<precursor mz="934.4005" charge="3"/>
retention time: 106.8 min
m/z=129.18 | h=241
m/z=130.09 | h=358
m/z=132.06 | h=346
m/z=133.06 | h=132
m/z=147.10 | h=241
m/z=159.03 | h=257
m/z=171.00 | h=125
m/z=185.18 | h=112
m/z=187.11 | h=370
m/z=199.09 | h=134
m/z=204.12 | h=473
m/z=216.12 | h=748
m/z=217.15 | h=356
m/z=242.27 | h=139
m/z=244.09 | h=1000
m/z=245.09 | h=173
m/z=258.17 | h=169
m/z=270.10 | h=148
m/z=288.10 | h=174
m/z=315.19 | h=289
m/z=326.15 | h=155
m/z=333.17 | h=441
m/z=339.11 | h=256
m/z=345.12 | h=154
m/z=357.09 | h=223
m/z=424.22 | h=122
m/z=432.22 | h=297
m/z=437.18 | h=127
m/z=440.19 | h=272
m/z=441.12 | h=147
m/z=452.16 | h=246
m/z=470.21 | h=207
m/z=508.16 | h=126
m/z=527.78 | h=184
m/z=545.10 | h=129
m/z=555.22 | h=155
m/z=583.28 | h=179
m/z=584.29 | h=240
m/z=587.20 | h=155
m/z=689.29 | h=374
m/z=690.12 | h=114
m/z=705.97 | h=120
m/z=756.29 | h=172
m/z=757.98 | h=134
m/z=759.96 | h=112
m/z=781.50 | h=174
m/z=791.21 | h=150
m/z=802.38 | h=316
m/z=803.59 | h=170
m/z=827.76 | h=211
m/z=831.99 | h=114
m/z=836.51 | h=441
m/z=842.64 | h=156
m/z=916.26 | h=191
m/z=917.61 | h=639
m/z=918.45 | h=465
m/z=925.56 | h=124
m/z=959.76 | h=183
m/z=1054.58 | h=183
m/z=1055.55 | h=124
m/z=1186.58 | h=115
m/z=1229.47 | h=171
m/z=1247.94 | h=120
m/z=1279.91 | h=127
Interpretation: GWTDAC(+57.02)EM(+15.99)YC(+57.02)TQDLHDLGSLVEGK
Confidence: firm
Close rivals: n/a
Modifications: carbamidomethylation on C6, oxidation on M8 and carbamidomethylation on C10 | Bond coverage: 16 of 23 | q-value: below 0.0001 | Source protein: E3 ubiquitin-protein ligase RNF213 (Rnf213, E9Q555) | Protein positions: 381-404 | Organism: Mus musculus | Order not fixed by the main ion series: G1-W2, C6-Y9, Q12-D13, G18-L20
Peak assignments: y1 at 147.10, y2 at 204.12, y3 at 333.17, y4 at 432.22, y7 at 689.29, y8 at 802.38, y9 at 917.61, y10 at 1054.58, y10 2+ at 527.78, y11 2+ at 584.29, y13 2+ at 705.97, y14 2+ at 756.29, y15 2+ at 836.51, y19 3+ at 757.98, y20 3+ at 781.50, y21 2+ at 1229.47, b2 at 244.09, b3 at 345.12, y1-H2O at 129.18, y1-NH3 at 130.09, y2-NH3 at 187.11, y3-H2O at 315.19, a2 at 216.12, imm(W) at 159.03, y7 M+1 at 690.12, y9 M+1 at 918.45, y10 M+1 at 1055.55

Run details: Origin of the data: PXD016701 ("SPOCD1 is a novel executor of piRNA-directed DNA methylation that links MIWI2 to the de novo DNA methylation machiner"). The sample analysed here came from Mus musculus. Protein cleavage by trypsin. Fragmentation: HCD; instrument: Orbitrap Fusion Lumos. Low-resolution MS/MS; allow 0.5 m/z on fragment masses.